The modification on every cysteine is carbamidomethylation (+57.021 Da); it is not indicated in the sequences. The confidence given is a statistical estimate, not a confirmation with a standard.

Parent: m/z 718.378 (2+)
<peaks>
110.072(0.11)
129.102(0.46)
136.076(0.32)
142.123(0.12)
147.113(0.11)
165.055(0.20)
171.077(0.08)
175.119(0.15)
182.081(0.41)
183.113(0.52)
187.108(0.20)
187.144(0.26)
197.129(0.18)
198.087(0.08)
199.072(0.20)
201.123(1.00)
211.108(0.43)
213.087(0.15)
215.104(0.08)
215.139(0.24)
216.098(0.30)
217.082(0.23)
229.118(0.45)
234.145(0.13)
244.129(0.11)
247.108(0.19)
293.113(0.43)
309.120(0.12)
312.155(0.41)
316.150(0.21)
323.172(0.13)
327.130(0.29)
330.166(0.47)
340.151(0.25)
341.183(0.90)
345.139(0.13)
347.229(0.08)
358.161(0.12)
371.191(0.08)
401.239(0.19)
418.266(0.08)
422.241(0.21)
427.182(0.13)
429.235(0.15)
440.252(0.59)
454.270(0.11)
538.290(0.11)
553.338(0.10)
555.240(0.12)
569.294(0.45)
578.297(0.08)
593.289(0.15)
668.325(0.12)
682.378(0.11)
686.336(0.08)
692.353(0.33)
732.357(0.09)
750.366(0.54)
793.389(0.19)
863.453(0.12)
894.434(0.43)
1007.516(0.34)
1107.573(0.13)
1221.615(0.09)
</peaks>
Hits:
1. LTDVLTTNCALSK (near certain, 99%)
Modifications: only the fixed ones; Theoretical neutral mass: 1434.7388 Da; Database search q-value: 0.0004; Protein: Uncharacterized protein LOC118267657 (LOC118267657, A0A9R0D2G6); Taxon: Spodoptera frugiperda; Residues the ladder does not order: L1-T2, T7-N8
Fragment annotation:
147.113 → y1
234.145 → y2
347.229 → y3
418.266 → y4
578.297 → y5
793.389 → y7
894.434 → y8
1007.516 → y9
1221.615 → y11
215.139 → b2
330.166 → b3
429.235 → b4
129.102 → y1-H2O
401.239 → y4-NH3
197.129 → b2-H2O
312.155 → b3-H2O
187.144 → a2
316.150 → int. TDV

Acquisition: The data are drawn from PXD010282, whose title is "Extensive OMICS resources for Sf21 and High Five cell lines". Species listed for the study: Spodoptera frugiperda and Trichoplusia ni. Experimental condition: strain: Sf21; material: cells; extract: tryptic peptides, high pH reversed-phase prefractionated; method: MaxQuant Andromeda peak list, HCD FTMS. Cleavage enzyme: trypsin. The software merged each recognised isotope cluster into one peak at charge 1.